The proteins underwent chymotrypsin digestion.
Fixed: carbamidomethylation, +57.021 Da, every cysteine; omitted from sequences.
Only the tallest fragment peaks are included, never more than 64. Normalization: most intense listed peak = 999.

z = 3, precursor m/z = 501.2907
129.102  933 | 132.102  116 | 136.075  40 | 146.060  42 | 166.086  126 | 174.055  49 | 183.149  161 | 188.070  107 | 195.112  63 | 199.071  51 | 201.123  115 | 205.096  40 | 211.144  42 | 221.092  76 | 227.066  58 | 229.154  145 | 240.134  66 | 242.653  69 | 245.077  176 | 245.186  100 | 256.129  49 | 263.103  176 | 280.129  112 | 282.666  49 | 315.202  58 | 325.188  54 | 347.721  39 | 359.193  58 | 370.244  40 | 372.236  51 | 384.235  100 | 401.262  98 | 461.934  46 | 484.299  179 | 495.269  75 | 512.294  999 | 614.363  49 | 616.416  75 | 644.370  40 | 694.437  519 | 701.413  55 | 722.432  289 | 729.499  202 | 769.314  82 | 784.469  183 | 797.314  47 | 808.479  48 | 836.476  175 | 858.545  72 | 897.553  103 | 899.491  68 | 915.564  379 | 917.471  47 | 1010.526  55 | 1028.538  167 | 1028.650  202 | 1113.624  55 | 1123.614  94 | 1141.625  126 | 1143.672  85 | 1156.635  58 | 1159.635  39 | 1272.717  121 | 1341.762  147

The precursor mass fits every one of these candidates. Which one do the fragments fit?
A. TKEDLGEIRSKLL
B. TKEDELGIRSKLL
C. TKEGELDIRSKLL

TKEDLGEIRSKLL, choice A.

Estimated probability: 99%
Peak labels: {"132.102": "y1", "245.186": "y2", "359.193": "b3", "616.416": "y5", "729.499": "y6", "858.545": "y7", "897.553": "y8-H2O", "915.564": "y8", "1028.650": "y9", "1143.672": "y10", "1272.717": "y11"}